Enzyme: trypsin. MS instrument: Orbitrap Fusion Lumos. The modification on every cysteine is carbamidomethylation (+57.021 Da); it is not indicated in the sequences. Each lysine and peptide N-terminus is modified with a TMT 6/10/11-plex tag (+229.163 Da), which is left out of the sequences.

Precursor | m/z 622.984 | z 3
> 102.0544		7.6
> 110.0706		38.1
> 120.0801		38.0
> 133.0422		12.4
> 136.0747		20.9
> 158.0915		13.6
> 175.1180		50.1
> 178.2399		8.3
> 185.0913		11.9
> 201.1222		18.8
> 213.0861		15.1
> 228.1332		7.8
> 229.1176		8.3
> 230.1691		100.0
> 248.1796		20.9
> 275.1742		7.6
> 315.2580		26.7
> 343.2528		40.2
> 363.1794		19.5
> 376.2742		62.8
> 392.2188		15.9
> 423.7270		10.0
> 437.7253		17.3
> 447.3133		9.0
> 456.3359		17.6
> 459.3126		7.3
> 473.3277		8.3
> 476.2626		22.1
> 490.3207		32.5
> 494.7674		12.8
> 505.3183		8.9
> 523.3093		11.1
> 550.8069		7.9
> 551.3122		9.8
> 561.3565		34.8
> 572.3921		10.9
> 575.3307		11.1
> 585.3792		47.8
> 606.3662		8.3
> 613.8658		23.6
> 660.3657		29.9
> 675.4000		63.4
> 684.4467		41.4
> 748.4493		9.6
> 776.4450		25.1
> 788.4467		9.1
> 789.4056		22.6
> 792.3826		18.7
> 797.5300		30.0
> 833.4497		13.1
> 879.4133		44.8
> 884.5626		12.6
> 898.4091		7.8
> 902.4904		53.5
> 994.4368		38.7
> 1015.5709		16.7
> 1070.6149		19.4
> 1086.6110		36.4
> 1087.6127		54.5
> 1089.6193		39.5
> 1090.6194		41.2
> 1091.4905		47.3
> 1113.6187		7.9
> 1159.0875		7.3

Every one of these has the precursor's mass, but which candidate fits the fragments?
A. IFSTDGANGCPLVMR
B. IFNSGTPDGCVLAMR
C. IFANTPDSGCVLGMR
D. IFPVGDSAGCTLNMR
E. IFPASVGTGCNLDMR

C, namely IFANTPDSGCVLGMR.

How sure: near certain
Ions assigned:
  175.1180 y1
  363.1794 y3
  476.2626 y4
  575.3307 y5
  792.3826 y7
  879.4133 y8
  994.4368 y9
  1091.4905 y10
  343.2528 b1
  490.3207 b2
  561.3565 b3
  675.4000 b4
  776.4450 b5
  158.0915 y1-NH3
  315.2580 a1
  748.4493 a5
  120.0801 immonium F
  133.0422 immonium C(cam)
  230.1691 cleaved tag
Likely interfering peptide: LLEVLSGER/2 at m/z 622.87, with b2 456.3359, b3 585.3792, y6 660.3657, b4 684.4467, y7 789.4056, b5 797.5300, b6 884.5626, y8 902.4904